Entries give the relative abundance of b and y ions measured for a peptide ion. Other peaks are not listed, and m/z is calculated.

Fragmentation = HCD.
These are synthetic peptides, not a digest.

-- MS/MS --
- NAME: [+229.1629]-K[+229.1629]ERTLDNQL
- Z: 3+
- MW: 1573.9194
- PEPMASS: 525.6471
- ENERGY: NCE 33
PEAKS
132.10 , 0.327 "y1"
260.16 , 0.077 "y2"
294.22 , 0.038 "b1^2+"
358.74 , 0.077 "b2^2+"
374.20 , 0.077 "y3"
436.79 , 0.019 "b3^2+"
487.31 , 0.212 "b4^2+"
543.86 , 0.058 "b5^2+"
601.37 , 0.769 "b6^2+"
658.39 , 1.000 "b7^2+"
722.42 , 0.885 "b8^2+"

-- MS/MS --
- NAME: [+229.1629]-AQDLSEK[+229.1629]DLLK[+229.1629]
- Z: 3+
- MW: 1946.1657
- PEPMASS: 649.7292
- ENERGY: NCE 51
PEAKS
301.21 , 0.470 "b1"
376.28 , 0.430 "y1"
429.27 , 0.260 "b2"
489.36 , 0.170 "y2"
544.29 , 1.000 "b3"
602.44 , 0.150 "y3"
657.38 , 0.150 "b4"
673.37 , 0.070 "b8^2+"
717.47 , 0.050 "y4"
744.41 , 0.100 "b5"
873.45 , 0.070 "b6"

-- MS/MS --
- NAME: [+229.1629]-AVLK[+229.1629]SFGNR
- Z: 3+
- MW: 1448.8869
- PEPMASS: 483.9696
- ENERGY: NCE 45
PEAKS
145.08 , 0.050 "y2^2+"
175.12 , 0.910 "y1"
289.16 , 0.080 "y2"
301.21 , 1.000 "b1"
346.18 , 0.140 "y3"
400.28 , 0.900 "b2"
435.81 , 0.570 "b4^2+"
469.27 , 0.050 "y6^2+"
479.33 , 0.450 "b5^2+"
493.25 , 0.160 "y4"
513.36 , 0.620 "b3"
525.82 , 0.090 "y7^2+"
552.86 , 0.090 "b6^2+"
575.35 , 0.140 "y8^2+"
580.28 , 0.300 "y5"
581.37 , 0.110 "b7^2+"

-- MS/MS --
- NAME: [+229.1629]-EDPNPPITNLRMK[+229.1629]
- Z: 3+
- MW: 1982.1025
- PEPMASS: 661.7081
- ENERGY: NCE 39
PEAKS
332.21 , 0.020 "y3^2+"
359.21 , 0.310 "b1"
376.28 , 0.380 "y1"
388.75 , 0.030 "y4^2+"
474.24 , 1.000 "b2"
496.30 , 0.020 "y6^2+"
507.32 , 0.200 "y2"
552.84 , 0.020 "y7^2+"
571.29 , 0.150 "b3"
601.37 , 0.180 "y8^2+"
649.89 , 0.410 "y9^2+"
663.42 , 0.020 "y3"
685.34 , 0.630 "b4"
706.92 , 0.050 "y10^2+"
755.44 , 0.110 "y11^2+"
782.39 , 0.040 "b5"
890.54 , 0.030 "y5"
991.59 , 0.070 "y6"
1104.68 , 0.040 "y7"
1201.73 , 0.200 "y8"
1298.78 , 0.220 "y9"
1412.82 , 0.030 "y10"

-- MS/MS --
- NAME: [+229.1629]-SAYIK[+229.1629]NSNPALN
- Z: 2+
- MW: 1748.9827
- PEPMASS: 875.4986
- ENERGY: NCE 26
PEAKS
246.14 , 0.010 "y2"
317.20 , 0.010 "b1"
388.24 , 0.020 "b2"
414.23 , 0.090 "y4"
551.30 , 0.030 "b3"
568.35 , 0.020 "b6^2+"
611.86 , 0.030 "b7^2+"
664.39 , 0.030 "b4"
668.88 , 0.280 "b8^2+"
717.41 , 0.050 "b9^2+"
729.35 , 0.010 "y7"
752.93 , 0.480 "b10^2+"
809.47 , 1.000 "b11^2+"
1021.64 , 0.030 "b5"
1086.61 , 0.030 "y8"
1135.69 , 0.020 "b6"
1199.69 , 0.020 "y9"
1222.72 , 0.020 "b7"
1336.76 , 0.150 "b8"
1362.76 , 0.020 "y10"
1433.82 , 0.020 "b9"

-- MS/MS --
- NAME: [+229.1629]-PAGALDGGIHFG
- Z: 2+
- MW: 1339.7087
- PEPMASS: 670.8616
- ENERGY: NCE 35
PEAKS
223.11 , 0.060 "y2"
360.17 , 0.340 "y3"
398.26 , 0.070 "b2"
455.28 , 0.050 "b3"
526.32 , 0.150 "b4"
559.81 , 0.240 "b10^2+"
587.29 , 0.060 "y6"
633.35 , 0.030 "b11^2+"
639.40 , 0.140 "b5"
754.43 , 0.350 "b6"
811.45 , 0.100 "b7"
868.47 , 1.000 "b8"
943.46 , 0.020 "y10"
981.56 , 0.850 "b9"
1118.62 , 0.010 "b10"

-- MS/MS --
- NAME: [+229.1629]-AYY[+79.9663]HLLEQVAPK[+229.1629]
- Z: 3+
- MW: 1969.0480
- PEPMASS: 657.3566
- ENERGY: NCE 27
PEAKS
237.17 , 0.030 "y2^2+"
272.69 , 0.010 "y3^2+"
376.28 , 0.110 "y1"
386.25 , 0.020 "y5^2+"
422.68 , 0.210 "b4^2+"
450.77 , 0.010 "y6^2+"
473.33 , 0.960 "y2"
479.23 , 0.390 "b5^2+"
535.77 , 0.380 "b6^2+"
544.37 , 0.690 "y3"
563.86 , 0.010 "y8^2+"
600.29 , 0.480 "b7^2+"
643.43 , 0.270 "y4"
664.32 , 1.000 "b8^2+"
713.85 , 0.720 "b9^2+"
749.37 , 0.590 "b10^2+"
771.49 , 0.130 "y5"
844.36 , 0.050 "b4"
900.54 , 0.150 "y6"
957.44 , 0.040 "b5"
1013.62 , 0.060 "y7"
1070.53 , 0.030 "b6"
1199.57 , 0.030 "b7"

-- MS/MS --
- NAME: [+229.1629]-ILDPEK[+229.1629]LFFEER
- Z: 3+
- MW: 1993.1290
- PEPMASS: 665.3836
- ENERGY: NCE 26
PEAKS
175.12 , 0.040 "y1"
304.16 , 0.110 "y2"
343.25 , 0.020 "b1"
571.37 , 0.520 "b3"
577.86 , 0.020 "b6^2+"
599.35 , 0.030 "y7^2+"
634.40 , 0.020 "b7^2+"
707.94 , 0.020 "b8^2+"
712.39 , 1.000 "y9^2+"
781.47 , 0.020 "b9^2+"
797.46 , 0.010 "b5"
826.45 , 0.020 "y11^2+"
845.99 , 0.160 "b10^2+"
910.52 , 0.060 "b11^2+"

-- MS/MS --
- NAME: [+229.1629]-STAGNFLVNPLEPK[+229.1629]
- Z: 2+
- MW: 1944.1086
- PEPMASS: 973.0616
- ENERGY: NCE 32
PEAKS
317.20 , 0.050 "b1"
376.28 , 0.050 "y1"
418.25 , 0.050 "b2"
473.33 , 1.000 "y2"
489.29 , 0.060 "b3"
546.31 , 0.040 "b4"
602.37 , 0.110 "y3"
660.35 , 0.110 "b5"
715.46 , 0.020 "y4"
807.42 , 0.180 "b6"
812.51 , 0.250 "y5"
920.50 , 0.220 "b7"
926.55 , 0.130 "y6"
1019.57 , 0.210 "b8"
1025.62 , 0.050 "y7"
1133.62 , 0.230 "b9"
1138.70 , 0.030 "y8"
1230.67 , 0.010 "b10"
1285.77 , 0.010 "y9"
1343.75 , 0.040 "b11"
1456.84 , 0.010 "y11"
1472.79 , 0.110 "b12"

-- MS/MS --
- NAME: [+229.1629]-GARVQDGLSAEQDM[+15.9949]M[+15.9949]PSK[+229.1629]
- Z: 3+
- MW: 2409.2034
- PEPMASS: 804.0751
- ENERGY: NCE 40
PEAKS
257.67 , 0.050 "b3^2+"
280.68 , 0.100 "y3^2+"
287.19 , 0.020 "b1"
354.20 , 0.020 "y4^2+"
358.23 , 0.020 "b2"
371.23 , 0.040 "b5^2+"
376.28 , 0.300 "y1"
428.75 , 0.560 "b6^2+"
457.26 , 0.070 "b7^2+"
463.31 , 0.240 "y2"
513.80 , 0.090 "b8^2+"
557.31 , 0.240 "b9^2+"
560.36 , 1.000 "y3"
592.83 , 0.150 "b10^2+"
613.40 , 0.020 "b4"
657.35 , 0.290 "b11^2+"
707.40 , 0.120 "y4"
721.38 , 0.150 "b12^2+"
741.46 , 0.030 "b5"
778.90 , 0.680 "b13^2+"
852.41 , 0.030 "b14^2+"
856.48 , 0.340 "b6"
913.51 , 0.060 "b7"
1026.59 , 0.050 "b8"
1113.62 , 0.050 "b9"
1184.66 , 0.060 "b10"
1313.70 , 0.100 "b11"
1441.76 , 0.020 "b12"
1556.79 , 0.080 "b13"

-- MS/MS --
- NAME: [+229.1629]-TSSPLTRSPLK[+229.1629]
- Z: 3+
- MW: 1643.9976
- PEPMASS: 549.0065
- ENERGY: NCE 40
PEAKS
293.71 , 0.160 "y3^2+"
331.22 , 0.210 "b1"
337.23 , 0.020 "y4^2+"
376.28 , 0.700 "y1"
415.28 , 0.040 "y5^2+"
418.25 , 0.200 "b2"
465.80 , 0.050 "y6^2+"
486.79 , 0.370 "b7^2+"
489.36 , 0.340 "y2"
505.28 , 1.000 "b3"
530.30 , 0.110 "b8^2+"
570.87 , 0.160 "y8^2+"
578.83 , 0.020 "b9^2+"
586.41 , 0.930 "y3"
602.33 , 0.030 "b4"
614.38 , 0.100 "y9^2+"
635.37 , 0.090 "b10^2+"
657.90 , 0.250 "y10^2+"
673.44 , 0.630 "y4"
715.42 , 0.490 "b5"
816.47 , 0.160 "b6"
972.57 , 0.010 "b7"
1059.60 , 0.020 "b8"
1140.73 , 0.050 "y8"
1156.65 , 0.010 "b9"
1269.74 , 0.020 "b10"